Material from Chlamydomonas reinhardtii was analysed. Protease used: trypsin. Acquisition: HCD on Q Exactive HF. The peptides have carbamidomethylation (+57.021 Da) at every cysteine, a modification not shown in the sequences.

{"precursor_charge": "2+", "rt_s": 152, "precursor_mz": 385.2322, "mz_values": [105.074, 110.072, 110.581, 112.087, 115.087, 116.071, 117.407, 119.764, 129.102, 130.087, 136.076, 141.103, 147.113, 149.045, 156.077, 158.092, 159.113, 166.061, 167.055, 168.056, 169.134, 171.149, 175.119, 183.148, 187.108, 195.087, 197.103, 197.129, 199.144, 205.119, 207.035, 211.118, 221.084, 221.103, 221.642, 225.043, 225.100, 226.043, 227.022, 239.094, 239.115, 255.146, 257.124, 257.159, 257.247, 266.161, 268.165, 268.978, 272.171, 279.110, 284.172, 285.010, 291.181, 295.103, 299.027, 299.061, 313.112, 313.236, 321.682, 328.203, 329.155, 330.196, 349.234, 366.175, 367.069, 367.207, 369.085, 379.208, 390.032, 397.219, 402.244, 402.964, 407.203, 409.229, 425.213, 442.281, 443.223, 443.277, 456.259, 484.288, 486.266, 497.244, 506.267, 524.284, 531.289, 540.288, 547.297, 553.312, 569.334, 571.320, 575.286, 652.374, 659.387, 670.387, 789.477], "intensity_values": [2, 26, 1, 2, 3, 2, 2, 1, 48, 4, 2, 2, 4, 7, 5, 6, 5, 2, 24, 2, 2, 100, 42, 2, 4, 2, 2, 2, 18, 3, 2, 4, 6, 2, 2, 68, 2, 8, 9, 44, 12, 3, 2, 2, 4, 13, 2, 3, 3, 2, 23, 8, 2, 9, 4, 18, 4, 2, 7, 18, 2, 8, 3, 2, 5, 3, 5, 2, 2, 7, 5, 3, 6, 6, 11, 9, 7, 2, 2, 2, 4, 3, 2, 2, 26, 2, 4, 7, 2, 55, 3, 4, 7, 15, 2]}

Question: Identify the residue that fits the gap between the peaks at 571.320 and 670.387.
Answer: Delta = 99.067; match: valine (V) (residue mass 99.068).

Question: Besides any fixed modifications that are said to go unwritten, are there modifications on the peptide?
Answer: Negative.

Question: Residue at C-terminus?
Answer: Lysine, symbol K.

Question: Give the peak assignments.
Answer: 147.113 is y1 +K, 284.172 is y2 +H, 484.288 is y4 +VT, 571.320 is y5 +S, 670.387 is y6 +V, 199.144 is b2 +VV, 129.102 is y1-H2O, 130.087 is y1-NH3, 266.161 is y2-H2O, 367.207 is y3-H2O, 553.312 is y5-H2O, 652.374 is y6-H2O, 268.165 is b3-H2O, 171.149 is a2, 425.213 is internal-SVTH, 110.072 is immonium H

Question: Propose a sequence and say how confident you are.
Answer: VVSVTHK
Probability: 99%

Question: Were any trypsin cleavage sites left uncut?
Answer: There are none.

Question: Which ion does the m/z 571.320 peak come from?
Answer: Ion y5 is the peak at m/z 571.320: the last 5 residues (SVTHK), charge 1+.

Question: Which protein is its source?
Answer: Elongation factor Tu, chloroplastic (CHLRE_12g498600v5, A0A2K3D3E1), residues 496 to 502 (shared; other genes: 1).

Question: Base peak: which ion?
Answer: m/z 171.149 is a2: the first 2 residues (VV), charge 1+, minus CO.